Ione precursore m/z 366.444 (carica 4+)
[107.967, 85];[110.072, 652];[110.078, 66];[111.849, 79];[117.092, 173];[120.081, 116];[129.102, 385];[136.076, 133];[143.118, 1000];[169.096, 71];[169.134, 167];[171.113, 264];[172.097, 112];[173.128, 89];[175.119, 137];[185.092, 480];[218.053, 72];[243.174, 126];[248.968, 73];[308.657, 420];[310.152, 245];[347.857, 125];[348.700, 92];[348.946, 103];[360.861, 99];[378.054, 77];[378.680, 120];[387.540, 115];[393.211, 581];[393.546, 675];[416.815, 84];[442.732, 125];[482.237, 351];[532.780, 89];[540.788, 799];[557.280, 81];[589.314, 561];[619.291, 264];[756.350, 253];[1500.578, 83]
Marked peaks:
* 110.072 = imm(H)
* 136.076 = imm(Y)
* 143.118 = a2
* 171.113 = b2
* 175.119 = y1
* 310.152 = y5++
* 360.861 = y9+++
* 378.680 = y6++
* 393.211 = y10+++
* 393.546 = y10+++ iso1
* 442.732 = y7++
* 482.237 = y4
* 540.788 = y9++
* 589.314 = y10++
* 619.291 = y5
* 756.350 = y6
Proposed sequence: AVDPPVKHHSYGR (confidence 99%)
Formula: C65H99N21O18
Calculated mass: 1461.7477 Da
Matched intensity: 65%
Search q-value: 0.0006
From protein: Olfactomedin-like protein 2A (Olfml2a, Q8BHP7)
Position in protein: 430-442
Organism: Mus musculus
Observed mass: 1461.747 Da
Order not fixed by the main ion series: A1-V2, P5-V6, S10-G12

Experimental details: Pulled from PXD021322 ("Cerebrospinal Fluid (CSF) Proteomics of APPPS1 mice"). The sample was prepared from Mus musculus. Experimental condition: material: cerebrospinal fluid; time: adult. The sample was digested using trypsin. Which instrument and fragmentation? Q Exactive and HCD.